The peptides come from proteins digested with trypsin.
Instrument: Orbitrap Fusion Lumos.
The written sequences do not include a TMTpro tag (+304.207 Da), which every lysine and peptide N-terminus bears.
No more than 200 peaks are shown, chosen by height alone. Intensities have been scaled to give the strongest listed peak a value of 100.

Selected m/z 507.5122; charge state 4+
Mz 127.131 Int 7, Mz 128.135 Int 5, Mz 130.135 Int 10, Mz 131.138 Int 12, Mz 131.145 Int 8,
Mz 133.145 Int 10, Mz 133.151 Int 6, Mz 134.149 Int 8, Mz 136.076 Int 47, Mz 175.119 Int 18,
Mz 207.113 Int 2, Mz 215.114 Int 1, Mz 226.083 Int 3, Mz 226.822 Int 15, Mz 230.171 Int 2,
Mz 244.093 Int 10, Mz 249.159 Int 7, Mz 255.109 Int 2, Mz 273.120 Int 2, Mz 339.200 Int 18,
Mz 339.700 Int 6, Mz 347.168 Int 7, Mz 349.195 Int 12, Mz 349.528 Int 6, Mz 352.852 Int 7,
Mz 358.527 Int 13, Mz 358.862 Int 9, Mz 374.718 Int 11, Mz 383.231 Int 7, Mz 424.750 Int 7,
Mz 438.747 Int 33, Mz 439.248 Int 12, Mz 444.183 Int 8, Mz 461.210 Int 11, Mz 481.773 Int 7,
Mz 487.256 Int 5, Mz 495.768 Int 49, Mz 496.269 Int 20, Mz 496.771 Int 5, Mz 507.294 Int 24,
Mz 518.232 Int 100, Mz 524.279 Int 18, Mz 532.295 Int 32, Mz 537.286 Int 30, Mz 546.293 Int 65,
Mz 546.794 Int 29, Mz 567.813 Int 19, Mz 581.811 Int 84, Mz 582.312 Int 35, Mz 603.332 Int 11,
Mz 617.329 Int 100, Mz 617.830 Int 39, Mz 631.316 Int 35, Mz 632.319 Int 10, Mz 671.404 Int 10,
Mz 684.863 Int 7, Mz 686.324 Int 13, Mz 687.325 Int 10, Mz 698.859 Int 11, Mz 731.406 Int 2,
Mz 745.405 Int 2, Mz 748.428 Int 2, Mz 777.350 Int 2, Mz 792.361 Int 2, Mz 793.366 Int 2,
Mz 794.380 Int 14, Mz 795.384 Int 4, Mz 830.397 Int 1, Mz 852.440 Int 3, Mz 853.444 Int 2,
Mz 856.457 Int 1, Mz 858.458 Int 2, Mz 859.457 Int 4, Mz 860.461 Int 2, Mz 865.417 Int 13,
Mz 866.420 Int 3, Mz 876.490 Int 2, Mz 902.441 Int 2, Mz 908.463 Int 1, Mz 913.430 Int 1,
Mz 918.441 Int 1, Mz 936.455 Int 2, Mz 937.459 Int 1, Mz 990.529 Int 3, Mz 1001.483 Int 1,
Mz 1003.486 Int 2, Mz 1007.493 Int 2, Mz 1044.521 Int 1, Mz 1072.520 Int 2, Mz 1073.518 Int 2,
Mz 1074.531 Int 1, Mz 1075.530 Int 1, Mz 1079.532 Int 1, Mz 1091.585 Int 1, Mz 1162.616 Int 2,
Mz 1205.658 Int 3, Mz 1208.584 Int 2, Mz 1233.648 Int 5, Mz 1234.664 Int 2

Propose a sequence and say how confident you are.
RTDAQNTAAYIGNGDR
How sure: 99%
Other contenders: -

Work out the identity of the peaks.
y1 at 175.119; y3 at 347.168; y4 at 461.210; y5 at 518.232; y6 at 631.316; y7 at 794.380; y8 at 865.417; y9 at 936.455; b3²⁺ at 339.200; b4 at 748.428; b4²⁺ at 374.718; b5 at 876.490; b5²⁺ at 438.747; b6 at 990.529; b6²⁺ at 495.768; b7 at 1091.585; b7²⁺ at 546.293; b8 at 1162.616; b8²⁺ at 581.811; b9 at 1233.648; b9²⁺ at 617.329; b10²⁺ at 698.859; y2-NH3 at 273.120; y4-NH3 at 444.183; y7-NH3 at 777.350; y9-H2O at 918.441; b4-NH3 at 731.406; b5-NH3 at 859.457; b6-NH3²⁺ at 487.256; b7-H2O²⁺ at 537.286; a9 at 1205.658; Y immonium at 136.076; reporter ion at 127.131; reporter ion at 128.135; reporter ion at 130.135; reporter ion at 131.138; reporter ion at 131.145; reporter ion at 133.145; reporter ion at 133.151; reporter ion at 134.149; b3²⁺ isotope at 339.700; b5²⁺ isotope at 439.248; b6²⁺ isotope at 496.269; b6²⁺ 2nd isotope at 496.771; b7²⁺ isotope at 546.794; b8²⁺ isotope at 582.312; b9²⁺ isotope at 617.830; y6 isotope at 632.319; y7 isotope at 795.384; b5-NH3 isotope at 860.461; y8 isotope at 866.420; y9 isotope at 937.459